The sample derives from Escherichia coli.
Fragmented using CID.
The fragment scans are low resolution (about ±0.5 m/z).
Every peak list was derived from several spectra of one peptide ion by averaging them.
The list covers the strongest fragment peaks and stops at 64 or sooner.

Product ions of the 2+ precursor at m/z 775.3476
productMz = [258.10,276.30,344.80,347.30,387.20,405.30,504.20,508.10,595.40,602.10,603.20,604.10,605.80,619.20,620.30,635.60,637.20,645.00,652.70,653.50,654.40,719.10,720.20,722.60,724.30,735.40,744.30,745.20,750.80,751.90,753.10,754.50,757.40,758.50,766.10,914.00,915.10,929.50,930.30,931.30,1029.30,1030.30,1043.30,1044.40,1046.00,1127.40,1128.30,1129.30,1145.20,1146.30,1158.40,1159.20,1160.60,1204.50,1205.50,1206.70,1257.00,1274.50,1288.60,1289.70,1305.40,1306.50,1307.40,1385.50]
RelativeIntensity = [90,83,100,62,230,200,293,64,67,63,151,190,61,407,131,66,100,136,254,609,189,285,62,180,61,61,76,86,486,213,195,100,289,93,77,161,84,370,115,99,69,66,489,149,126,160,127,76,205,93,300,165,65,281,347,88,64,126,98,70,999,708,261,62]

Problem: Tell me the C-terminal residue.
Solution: Lysine, i.e. K.

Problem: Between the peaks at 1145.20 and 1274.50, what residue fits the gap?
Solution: Here the gap is 129.30, a match for glutamate (E) with its residue mass of 129.04.

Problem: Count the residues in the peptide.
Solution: It contains 12 residues.

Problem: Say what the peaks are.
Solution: [(258.10, "y2-H2O"), (276.30, "y2"), (387.20, "y3-H2O"), (405.30, "y3"), (504.20, "y4"), (602.10, "y5-NH3"), (603.20, "b5-H2O"), (604.10, "b5-NH3"), (619.20, "y5"), (620.30, "y5 13C"), (653.50, "y10^2+"), (719.10, "y11^2+"), (929.50, "y7"), (1029.30, "b8-NH3"), (1043.30, "y8"), (1044.40, "y8 13C"), (1127.40, "b9-H2O"), (1128.30, "b9-H2O 13C"), (1145.20, "b9"), (1146.30, "b9 13C"), (1158.40, "y9"), (1274.50, "b10"), (1305.40, "y10"), (1306.50, "y10 13C"), (1385.50, "b11-H2O")]

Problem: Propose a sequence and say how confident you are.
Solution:
- LMFDNFYDVEEK	0.99

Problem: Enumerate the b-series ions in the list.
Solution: b9 and b10.

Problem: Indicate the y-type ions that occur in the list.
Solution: y2, y3, y4, y5, y7, y8, y9, y10 and y11.

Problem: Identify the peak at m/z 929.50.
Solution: The ion at m/z 929.50 is y7, corresponding to the last 7 residues (FYDVEEK), charge 1+.